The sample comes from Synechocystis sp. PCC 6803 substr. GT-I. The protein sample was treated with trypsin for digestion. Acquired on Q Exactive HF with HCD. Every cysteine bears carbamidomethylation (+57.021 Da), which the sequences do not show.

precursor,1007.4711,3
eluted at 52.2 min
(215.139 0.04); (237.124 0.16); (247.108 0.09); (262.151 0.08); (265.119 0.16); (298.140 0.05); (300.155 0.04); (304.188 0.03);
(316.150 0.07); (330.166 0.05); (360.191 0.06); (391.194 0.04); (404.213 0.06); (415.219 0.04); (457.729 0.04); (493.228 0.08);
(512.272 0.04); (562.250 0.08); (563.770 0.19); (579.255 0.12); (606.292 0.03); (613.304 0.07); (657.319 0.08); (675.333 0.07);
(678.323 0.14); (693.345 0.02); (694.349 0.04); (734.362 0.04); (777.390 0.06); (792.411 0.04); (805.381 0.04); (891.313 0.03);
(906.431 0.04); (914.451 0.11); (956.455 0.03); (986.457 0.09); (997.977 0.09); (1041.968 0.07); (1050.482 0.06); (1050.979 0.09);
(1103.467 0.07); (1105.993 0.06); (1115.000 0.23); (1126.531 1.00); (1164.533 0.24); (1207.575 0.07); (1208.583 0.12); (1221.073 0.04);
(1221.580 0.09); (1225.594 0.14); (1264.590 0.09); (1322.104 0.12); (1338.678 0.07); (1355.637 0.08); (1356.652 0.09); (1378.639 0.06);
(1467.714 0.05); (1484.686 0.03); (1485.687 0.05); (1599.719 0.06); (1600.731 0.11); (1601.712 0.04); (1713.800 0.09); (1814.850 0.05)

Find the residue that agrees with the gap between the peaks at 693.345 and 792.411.
Spacing 99.066 -> valine (V), residue mass 99.068.

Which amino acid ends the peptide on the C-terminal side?
Arginine (R).

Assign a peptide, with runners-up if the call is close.
#1 YTIDSLVEQCESQELVPDHVVGMESR [confident]

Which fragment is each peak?
262.151  y2
391.194  y3
579.255  y5
678.323  y6
777.390  y7
914.451  y8
457.729  y8 2+
1126.531  y10
563.770  y10 2+
1225.594  y11
613.304  y11 2+
1338.678  y12
1467.714  y13
734.362  y13 2+
906.431  y16 2+
986.457  y17 2+
1050.482  y18 2+
1115.000  y19 2+
1164.533  y20 2+
1221.073  y21 2+
1264.590  y22 2+
1322.104  y23 2+
1378.639  y24 2+
265.119  b2
493.228  b4
693.345  b6
792.411  b7
1221.580  b21 2+
1208.583  y11-NH3
1041.968  y18-NH3 2+
1105.993  y19-H2O 2+
247.108  b2-H2O
360.191  b3-H2O
562.250  b5-H2O
675.333  b6-H2O
237.124  a2
215.139  internal-TI
298.140  internal-IDS-H2O
316.150  internal-IDS
330.166  internal-TID
415.219  internal-DSLV
1050.979  y18 2+ isotope